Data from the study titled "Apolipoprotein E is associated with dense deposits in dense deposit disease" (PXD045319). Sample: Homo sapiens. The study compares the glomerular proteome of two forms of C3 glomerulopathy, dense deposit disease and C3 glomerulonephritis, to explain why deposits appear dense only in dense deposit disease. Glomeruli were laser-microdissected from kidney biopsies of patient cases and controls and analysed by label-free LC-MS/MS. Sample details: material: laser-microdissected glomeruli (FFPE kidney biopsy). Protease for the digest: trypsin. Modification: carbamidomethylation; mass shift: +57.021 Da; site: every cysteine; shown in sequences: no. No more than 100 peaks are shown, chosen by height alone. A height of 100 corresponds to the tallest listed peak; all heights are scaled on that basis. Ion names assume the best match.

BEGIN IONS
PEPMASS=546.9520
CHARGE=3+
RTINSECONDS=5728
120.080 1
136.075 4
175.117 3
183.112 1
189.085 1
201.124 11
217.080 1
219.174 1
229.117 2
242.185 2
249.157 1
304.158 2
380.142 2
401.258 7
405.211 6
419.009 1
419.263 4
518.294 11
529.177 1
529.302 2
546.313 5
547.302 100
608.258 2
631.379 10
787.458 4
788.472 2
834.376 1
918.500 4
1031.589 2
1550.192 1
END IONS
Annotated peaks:
  175.117 y1
  304.158 y2
  405.211 y3
  518.294 y4
  631.379 y5
  787.458 y6
  918.500 y7
  1031.589 y8
  229.117 b2
  608.258 b5
  834.376 b7-18
  201.124 a2
  189.085 internal-TD-28
  217.080 internal-TD
  380.142 internal-TDY
  136.075 imm Y
Possible identities:
1. DLTDYLMK[+27.9949]ILTER - 90%
Calculated monoisotopic mass: 1637.8335 Da
Precursor error: +0.4 ppm
Measured neutral mass: 1637.834 Da
Residues the ladder does not order: D1-L2, T3-Y5